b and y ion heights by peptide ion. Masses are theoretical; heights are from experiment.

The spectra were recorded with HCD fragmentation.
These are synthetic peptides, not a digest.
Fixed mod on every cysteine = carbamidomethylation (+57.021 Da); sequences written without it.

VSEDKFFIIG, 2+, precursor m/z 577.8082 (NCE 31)
187.108	21 = b2;
189.123	68 = y2;
302.207	3 = y3;
427.208	3 = b7^2;
431.177	3 = b4;
483.750	2 = b8^2;
559.272	6 = b5;
706.341	13 = b6;
724.439	2 = y6;
853.409	60 = b7;
966.493	100 = b8;
968.509	9 = y8;
1055.541	14 = y9

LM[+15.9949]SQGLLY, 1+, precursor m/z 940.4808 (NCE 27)
295.165	10 = y2;
348.159	32 = b3;
476.217	20 = b4;
533.239	92 = b5;
593.329	24 = y5;
646.323	100 = b6;
759.407	54 = b7

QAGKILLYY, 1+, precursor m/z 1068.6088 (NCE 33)
200.103	38 = b2;
257.124	19 = b3;
345.145	15 = y2;
385.219	63 = b4;
498.303	77 = b5;
611.388	100 = b6;
724.472	60 = b7;
812.492	6 = y6;
869.513	44 = y7;
887.535	31 = b8

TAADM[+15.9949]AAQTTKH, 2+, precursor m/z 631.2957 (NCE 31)
156.077	100 = y1;
173.092	77 = b2;
244.129	18 = b3;
284.172	15 = y2;
359.156	20 = b4;
385.219	15 = y3;
452.221	27 = y8^2;
486.267	19 = y4;
509.735	29 = y9^2;
545.253	74 = y10^2;
580.772	34 = y11^2;
614.326	17 = y5;
648.266	8 = b7;
685.363	41 = y6;
756.400	42 = y7;
903.435	23 = y8;
1018.462	24 = y9;
1089.499	27 = y10

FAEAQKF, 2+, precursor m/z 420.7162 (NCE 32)
166.086	39 = y1;
219.113	85 = b2;
294.181	100 = y2;
348.155	13 = b3;
422.240	11 = y3;
493.277	26 = y4;
622.320	50 = y5;
693.357	43 = y6

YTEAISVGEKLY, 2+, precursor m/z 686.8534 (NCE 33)
182.081	33 = y1;
265.118	82 = b2;
295.165	16 = y2;
394.161	54 = b3;
423.260	54 = y3;
465.198	85 = b4;
552.303	11 = y4;
578.282	11 = b5;
609.324	63 = y5;
665.314	4 = b6;
708.393	29 = y6;
764.383	1 = b7;
795.425	100 = y7;
821.404	1 = b8;
908.509	35 = y8;
950.447	2 = b9;
979.546	28 = y9;
1078.542	2 = b10;
1108.589	33 = y10;
1191.626	6 = b11;
1209.636	11 = y11

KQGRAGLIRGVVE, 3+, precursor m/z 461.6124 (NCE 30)
148.060	14 = y1;
247.129	4 = y2;
490.809	2 = b9^2;
563.838	30 = y11^2;
568.854	8 = b11^2;
618.388	13 = b12^2;
627.867	100 = y12^2;
672.404	2 = y6

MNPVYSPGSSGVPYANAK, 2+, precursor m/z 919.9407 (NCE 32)
147.113	3 = y1;
218.150	3 = y2;
246.091	51 = b2;
332.193	11 = y3;
343.143	19 = b3;
403.230	9 = y4;
442.212	20 = b4;
566.293	3 = y5;
574.291	10 = y12^2;
605.275	7 = b5;
617.807	3 = y13^2;
663.346	100 = y6;
692.307	6 = b6;
762.414	3 = y7;
789.360	1 = b7;
797.399	8 = y16^2;
819.436	8 = y8;
906.468	7 = y9;
993.500	5 = y10;
1050.521	8 = y11;
1147.574	69 = y12;
1234.606	32 = y13;
1397.670	19 = y14;
1496.738	1 = y15;
1593.791	2 = y16

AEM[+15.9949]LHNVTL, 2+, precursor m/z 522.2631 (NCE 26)
132.102	38 = y1;
201.087	25 = b2;
233.150	82 = y2;
348.122	10 = b3;
356.658	14 = b6^2;
406.192	30 = b7^2;
446.261	1 = y4;
456.716	60 = b8^2;
461.206	2 = b4;
486.745	2 = y8^2;
583.320	9 = y5;
598.265	9 = b5;
696.404	7 = y6;
712.308	30 = b6;
811.377	100 = b7;
843.439	24 = y7;
912.424	38 = b8;
972.482	2 = y8

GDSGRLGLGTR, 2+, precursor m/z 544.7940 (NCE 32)
173.056	1 = b2;
175.119	6 = y1;
333.188	2 = y3;
415.254	1 = y8^2;
458.770	100 = y9^2;
473.210	2 = b5;
503.294	7 = y5;
616.378	7 = y6;
756.400	2 = b8;
813.421	2 = b9;
914.469	2 = b10

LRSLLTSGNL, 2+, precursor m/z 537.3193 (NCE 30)
132.102	32 = y1;
246.145	26 = y2;
270.192	9 = b2;
303.166	11 = y3;
342.724	9 = b6^2;
357.224	5 = b3;
386.240	4 = b7^2;
390.198	11 = y4;
414.751	5 = b8^2;
470.309	21 = b4;
471.772	9 = b9^2;
491.246	9 = y5;
583.393	100 = b5;
684.440	77 = b6;
771.472	42 = b7;
828.494	88 = b8;
942.537	86 = b9

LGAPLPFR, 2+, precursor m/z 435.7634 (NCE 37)
171.113	79 = b2;
175.119	27 = y1;
242.150	5 = b3;
315.192	5 = y5^2;
322.187	3 = y2;
339.203	2 = b4;
419.240	100 = y3;
532.324	18 = y4;
629.377	58 = y5;
700.414	6 = y6;
757.436	30 = y7